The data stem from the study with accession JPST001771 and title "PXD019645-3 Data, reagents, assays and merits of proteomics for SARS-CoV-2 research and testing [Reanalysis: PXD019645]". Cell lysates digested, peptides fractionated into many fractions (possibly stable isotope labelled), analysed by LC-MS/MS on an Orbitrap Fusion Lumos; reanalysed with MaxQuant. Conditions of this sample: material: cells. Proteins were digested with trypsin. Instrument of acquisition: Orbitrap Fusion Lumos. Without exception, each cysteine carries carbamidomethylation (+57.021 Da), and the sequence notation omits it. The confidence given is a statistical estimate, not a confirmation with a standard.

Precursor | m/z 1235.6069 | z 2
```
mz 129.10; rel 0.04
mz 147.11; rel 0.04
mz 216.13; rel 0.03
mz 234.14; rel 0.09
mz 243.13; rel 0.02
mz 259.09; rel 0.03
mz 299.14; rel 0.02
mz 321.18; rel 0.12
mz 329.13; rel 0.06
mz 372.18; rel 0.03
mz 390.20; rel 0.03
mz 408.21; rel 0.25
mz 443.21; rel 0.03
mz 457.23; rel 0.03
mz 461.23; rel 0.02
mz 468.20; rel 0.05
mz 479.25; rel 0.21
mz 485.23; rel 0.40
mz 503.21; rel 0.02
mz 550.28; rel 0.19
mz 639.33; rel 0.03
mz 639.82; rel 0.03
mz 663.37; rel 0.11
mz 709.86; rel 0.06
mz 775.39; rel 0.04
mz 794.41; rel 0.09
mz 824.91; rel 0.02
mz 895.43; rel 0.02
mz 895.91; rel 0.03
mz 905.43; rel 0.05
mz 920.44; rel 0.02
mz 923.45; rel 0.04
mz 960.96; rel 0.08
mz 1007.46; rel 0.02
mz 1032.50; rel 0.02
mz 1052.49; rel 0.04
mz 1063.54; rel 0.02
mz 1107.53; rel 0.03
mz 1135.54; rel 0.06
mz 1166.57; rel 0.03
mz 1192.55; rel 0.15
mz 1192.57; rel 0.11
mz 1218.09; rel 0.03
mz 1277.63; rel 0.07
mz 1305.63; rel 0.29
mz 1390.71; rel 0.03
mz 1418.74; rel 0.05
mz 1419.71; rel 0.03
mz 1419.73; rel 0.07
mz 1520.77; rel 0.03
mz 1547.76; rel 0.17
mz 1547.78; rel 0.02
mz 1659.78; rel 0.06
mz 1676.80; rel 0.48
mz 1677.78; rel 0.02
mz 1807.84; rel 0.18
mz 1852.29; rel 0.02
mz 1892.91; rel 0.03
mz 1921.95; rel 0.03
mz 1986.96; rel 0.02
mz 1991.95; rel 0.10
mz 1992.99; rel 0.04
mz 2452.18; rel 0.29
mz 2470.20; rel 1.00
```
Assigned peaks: 147.11 y1 +K, 234.14 y2 +S, 321.18 y3 +S, 408.21 y4 +S, 479.25 y5 +A, 550.28 y6 +A, 663.37 y7 +L, 794.41 y8 +M, 923.45 y9 +E, 1052.49 y10 +E, 329.13 b3 +CPA, 485.23 b4 +R, 920.44 b9, 1007.46 b10 +S, 1135.54 b11 +Q, 1192.55 b12 +G, 1305.63 b13 +L, 709.86 b14^2 +L, 1547.76 b15 +E, 1676.80 b16 +E, 1807.84 b17 +M, 960.96 b18^2 +L, 1991.95 b19 +A, 129.10 y1-18, 216.13 y2-18, 390.20 y4-18, 461.23 y5-18, 905.43 y9-18, 1677.78 y17-17, 468.20 b4-17, 1659.78 b16-17, 895.91 b17-17^2, 1107.53 a11, 1277.63 a13, 2470.20 prec, 243.13 LE internal, 259.09 EE internal
Candidate sequences: {"CPARPPPSGSQGLLEEMLAASSSK": "high, 99%"}
Molecular formula: C103H172N30O36S2
Bonds covered: 17 of 23
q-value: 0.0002
Order not fixed by the main ion series: C1-A3, P5-G9